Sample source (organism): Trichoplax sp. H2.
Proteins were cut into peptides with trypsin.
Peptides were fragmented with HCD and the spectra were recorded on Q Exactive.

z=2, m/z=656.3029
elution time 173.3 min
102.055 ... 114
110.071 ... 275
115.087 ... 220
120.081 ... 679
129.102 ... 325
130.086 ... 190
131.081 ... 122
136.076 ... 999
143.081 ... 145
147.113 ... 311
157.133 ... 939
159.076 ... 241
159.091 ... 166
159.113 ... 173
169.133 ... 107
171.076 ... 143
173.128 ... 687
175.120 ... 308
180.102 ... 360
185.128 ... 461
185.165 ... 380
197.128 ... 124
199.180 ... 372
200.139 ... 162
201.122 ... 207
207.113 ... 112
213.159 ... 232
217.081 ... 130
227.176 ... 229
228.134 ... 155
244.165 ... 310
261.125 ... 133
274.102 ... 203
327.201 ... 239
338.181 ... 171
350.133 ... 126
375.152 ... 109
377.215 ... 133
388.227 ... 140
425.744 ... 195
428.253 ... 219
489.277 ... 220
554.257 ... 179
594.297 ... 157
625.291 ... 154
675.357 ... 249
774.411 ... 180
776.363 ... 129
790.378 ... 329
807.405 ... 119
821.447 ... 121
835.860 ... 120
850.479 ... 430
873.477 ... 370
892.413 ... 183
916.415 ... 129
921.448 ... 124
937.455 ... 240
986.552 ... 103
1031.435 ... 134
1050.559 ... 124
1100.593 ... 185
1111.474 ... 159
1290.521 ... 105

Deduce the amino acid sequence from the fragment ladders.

Taking the precursor at m/z 656.3029 with its charge of 2+, we get a neutral mass of 1310.591 Da.

y series, C-terminal end first, starting from the mass of water plus a proton (19.018):
y1 175.120: +156.102 = R
y3 388.227: +213.107 = possibly G + R, or N + V (order not shown)
y4 489.277: +101.050 = T
y5 675.357: +186.080 = W
y6 790.378: +115.021 = D
y7 937.455: +147.077 = F
Interval from the last y ion to the full peptide (MH+): 374.14 = a gap (residues unknown)

The b-ion series, read from the N-terminus, with a start of 1.007 (one proton):
b2 159.076: +158.069 = possibly A + S, or G + T (order not shown)
b3 274.102: +115.026 = D
b4 375.152: +101.050 = T

Sequence with mass gaps: <158.069>DTFDWT<213.107>R.

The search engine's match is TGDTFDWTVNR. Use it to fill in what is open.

158.069 Da is TG, whose residues add up to 158.069.
213.107 Da is VN, whose residues add up to 213.111.
The whole peptide comes to 1310.589 Da, against 1310.591 measured.

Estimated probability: 0.99
Labelled peaks: 175.120: y1, 388.227: y3, 489.277: y4, 675.357: y5, 338.181: y5^2, 790.378: y6, 937.455: y7, 159.076: b2, 274.102: b3, 375.152: b4, 131.081: a2, 120.081: imm F, 159.091: imm W